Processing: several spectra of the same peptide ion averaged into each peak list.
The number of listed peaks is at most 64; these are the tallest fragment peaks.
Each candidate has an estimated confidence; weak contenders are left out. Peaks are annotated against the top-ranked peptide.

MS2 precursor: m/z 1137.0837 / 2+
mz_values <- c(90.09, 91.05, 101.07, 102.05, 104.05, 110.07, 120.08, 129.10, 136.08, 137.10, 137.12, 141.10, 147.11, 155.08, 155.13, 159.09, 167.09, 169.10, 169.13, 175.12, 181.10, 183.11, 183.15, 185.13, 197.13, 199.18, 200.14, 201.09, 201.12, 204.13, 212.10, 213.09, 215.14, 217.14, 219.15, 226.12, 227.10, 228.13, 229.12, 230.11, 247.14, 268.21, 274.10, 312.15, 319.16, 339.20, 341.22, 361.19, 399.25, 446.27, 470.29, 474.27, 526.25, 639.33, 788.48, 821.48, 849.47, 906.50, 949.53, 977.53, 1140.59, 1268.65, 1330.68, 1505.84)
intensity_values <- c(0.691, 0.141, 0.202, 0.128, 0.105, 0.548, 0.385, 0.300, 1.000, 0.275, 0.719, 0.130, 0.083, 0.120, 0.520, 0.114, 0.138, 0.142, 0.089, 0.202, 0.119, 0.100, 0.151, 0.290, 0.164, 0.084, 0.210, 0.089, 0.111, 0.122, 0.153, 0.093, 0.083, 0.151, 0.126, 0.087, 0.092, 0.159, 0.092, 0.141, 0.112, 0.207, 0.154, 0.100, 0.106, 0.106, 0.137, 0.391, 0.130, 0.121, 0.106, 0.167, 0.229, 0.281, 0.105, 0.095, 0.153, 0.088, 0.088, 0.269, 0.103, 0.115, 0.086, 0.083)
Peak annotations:
  155.13 y1 +K[Label:13C(6)15N(2)]
  268.21 y2 +I
  399.25 y3 +M
  470.29 y4 +A
  526.25 b4
  639.33 b5 +L
  849.47 b7 +PI
  906.50 b8 +G
  977.53 b9 +A
  1140.59 b10 +Y
  1268.65 b11 +Q
  137.12 y1-18
  102.05 a1
  821.48 a7
  949.53 a9
  274.10 int SGE
  339.20 int PIGA
  101.07 immonium Q
  104.05 immonium M
  136.08 immonium Y
Match: ER[Label:13C(6)15N(4)]TELPIGAYQVSGEYAMIK[Label:13C(6)15N(2)] (confidence 98%)
Modified residues: a heavy SILAC label on R2 and a heavy SILAC label on K20
Elemental formula: C88[13C]12H159N19[15N]6O32S
Monoisotopic mass: 2272.1528 Da
Explained intensity: 39%
Cleavages seen: 11 of 19
Taxon: Escherichia coli
Order not fixed by the main ion series: E1-E4, P6-I7, V12-Y16

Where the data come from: Sample organism: Escherichia coli. Precursor fragmentation: HCD.